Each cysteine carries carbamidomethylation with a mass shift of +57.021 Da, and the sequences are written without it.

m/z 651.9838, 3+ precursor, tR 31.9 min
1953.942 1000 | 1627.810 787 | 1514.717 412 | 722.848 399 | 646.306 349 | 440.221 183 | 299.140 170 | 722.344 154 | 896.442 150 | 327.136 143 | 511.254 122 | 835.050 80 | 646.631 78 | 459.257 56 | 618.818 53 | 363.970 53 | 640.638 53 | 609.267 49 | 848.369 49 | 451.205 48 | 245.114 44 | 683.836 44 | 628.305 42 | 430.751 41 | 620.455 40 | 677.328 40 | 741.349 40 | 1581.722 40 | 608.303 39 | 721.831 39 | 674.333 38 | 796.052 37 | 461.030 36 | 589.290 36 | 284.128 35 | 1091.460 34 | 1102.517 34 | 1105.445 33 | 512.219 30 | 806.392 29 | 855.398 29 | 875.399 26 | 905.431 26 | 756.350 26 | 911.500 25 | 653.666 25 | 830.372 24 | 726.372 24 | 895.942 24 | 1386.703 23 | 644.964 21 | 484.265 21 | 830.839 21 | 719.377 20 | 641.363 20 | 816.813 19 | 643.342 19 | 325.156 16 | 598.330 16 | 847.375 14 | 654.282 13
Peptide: YYLAPKIEEEEDTKPE
Probability correct: 99%
Other contenders: none
Modified residues: none; Calculated mass: 1952.9255 Da; Matched intensity: 66%; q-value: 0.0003; Source protein: Proliferating cell nuclear antigen 2 (PCNA2, Q9ZW35); Location: 249-264; Observed mass: 1952.930 Da; Order not shown by the fragments: K6-I7, D12-T13, P15-E16
Peak assignments: 1953.942 [p] | 1627.810 [y14] | 1514.717 [y13] | 646.306 [p-NH3+++] | 440.221 [b3] | 299.140 [a2] | 722.344 [y12++] | 327.136 [b2] | 511.254 [b4] | 618.818 [b10++] | 245.114 [y2] | 1581.722 [b13] | 608.303 [b5] | 674.333 [b11-H2O++] | 589.290 [y5] | 1105.445 [y9] | 726.372 [internal PKIEEE] | 895.942 [y15++] | 719.377 [b6-NH3] | 847.375 [y7]

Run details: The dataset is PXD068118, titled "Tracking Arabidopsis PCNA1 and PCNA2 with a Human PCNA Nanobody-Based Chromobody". Species: Arabidopsis thaliana. Conditions of this sample: material: flower buds; genotype: pPCNA1-PCNA1-TagRFP expressing; treatment: pull-down with RFP-Trap; extract: formaldehyde cross-linked RFP-Trap immunoprecipitate. Proteins were proteolysed with trypsin. Instrument of acquisition: timsTOF Pro 2.